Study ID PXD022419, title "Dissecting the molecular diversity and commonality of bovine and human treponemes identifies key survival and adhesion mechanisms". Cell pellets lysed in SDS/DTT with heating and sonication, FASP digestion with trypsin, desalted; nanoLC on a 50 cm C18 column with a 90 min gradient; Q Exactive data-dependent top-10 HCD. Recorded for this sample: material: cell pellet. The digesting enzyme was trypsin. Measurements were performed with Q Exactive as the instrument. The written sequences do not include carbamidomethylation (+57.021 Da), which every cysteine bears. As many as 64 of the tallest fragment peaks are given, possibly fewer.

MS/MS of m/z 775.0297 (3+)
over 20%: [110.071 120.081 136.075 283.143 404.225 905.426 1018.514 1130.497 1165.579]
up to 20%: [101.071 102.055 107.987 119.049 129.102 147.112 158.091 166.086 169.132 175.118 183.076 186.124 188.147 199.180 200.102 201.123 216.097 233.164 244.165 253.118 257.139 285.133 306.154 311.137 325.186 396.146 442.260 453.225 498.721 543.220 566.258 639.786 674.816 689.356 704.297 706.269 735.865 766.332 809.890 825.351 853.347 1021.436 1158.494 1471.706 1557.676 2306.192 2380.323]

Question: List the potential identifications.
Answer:
  YFEEHFPAHFISEGLDQTR	99%

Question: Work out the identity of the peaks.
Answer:
ion	m/z
immonium Q	101.071
immonium E	102.055
immonium H	110.071
immonium F	120.081
immonium Y	136.075
y1-NH3	158.091
y1	175.118
int. IS	201.123
int. HF-CO	257.139
a2	283.143
int. HF	285.133
int. PAH	306.154
b2	311.137
int. EEH	396.146
y3	404.225
int. HFPA	453.225
int. FEEH	543.220
y6	689.356
y13²⁺	735.865
a6	825.351
b6	853.347
y8	905.426
y9	1018.514
b8	1021.436
a9	1130.497
b9	1158.494
y10	1165.579

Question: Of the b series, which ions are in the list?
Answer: b2, b6, b8 and b9.

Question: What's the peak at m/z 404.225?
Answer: The identity of the m/z 404.225 peak is y3: the last 3 residues (QTR), charge 1+.

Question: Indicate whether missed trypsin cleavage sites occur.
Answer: None.

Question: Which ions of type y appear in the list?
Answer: y1, y3, y6, y8, y9, y10 and y13.